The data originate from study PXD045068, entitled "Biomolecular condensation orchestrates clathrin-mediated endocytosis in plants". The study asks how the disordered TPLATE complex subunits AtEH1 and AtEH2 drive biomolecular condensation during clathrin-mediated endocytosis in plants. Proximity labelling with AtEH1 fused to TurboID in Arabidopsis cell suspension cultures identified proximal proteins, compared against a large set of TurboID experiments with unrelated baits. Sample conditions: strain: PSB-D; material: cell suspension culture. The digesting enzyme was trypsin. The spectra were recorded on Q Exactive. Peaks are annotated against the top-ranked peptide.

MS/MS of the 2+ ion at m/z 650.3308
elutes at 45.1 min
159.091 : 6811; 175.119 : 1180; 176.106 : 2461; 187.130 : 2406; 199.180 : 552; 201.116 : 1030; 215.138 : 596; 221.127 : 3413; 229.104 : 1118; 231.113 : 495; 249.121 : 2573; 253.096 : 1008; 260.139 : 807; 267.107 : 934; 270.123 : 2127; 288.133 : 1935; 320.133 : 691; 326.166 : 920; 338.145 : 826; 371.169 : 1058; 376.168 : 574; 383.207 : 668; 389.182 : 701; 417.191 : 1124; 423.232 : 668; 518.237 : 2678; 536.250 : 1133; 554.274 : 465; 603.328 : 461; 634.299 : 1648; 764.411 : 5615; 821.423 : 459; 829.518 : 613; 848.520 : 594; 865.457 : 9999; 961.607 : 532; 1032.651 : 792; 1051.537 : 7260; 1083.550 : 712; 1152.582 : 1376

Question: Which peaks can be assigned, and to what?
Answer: y1 +R = 175.119, y3 +FT = 423.232, y4 +M = 554.274, y5 2+ +P = 326.166, y6 +I = 764.411, y7 +T = 865.457, y8 +W = 1051.537, y9 +T = 1152.582, b2 +FT = 249.121, b4 +WT = 536.250, y5-NH3 = 634.299, b2-H2O = 231.113, b3-H2O = 417.191, b4-H2O = 518.237, a2 = 221.127, int. TI = 215.138, int. TW-CO = 260.139, int. TW-H2O = 270.123, int. TW = 288.133, int. TWT-H2O = 371.169, int. PMF = 376.168, int. TWT = 389.182, immonium W = 159.091

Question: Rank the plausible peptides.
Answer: FTWTIPMFTR, near certain, 99%

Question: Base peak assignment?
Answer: m/z 865.457, ion y7, the last 7 residues (TIPMFTR), charge 1+.

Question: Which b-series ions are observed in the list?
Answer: b2 and b4.

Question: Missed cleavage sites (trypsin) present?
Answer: There are none.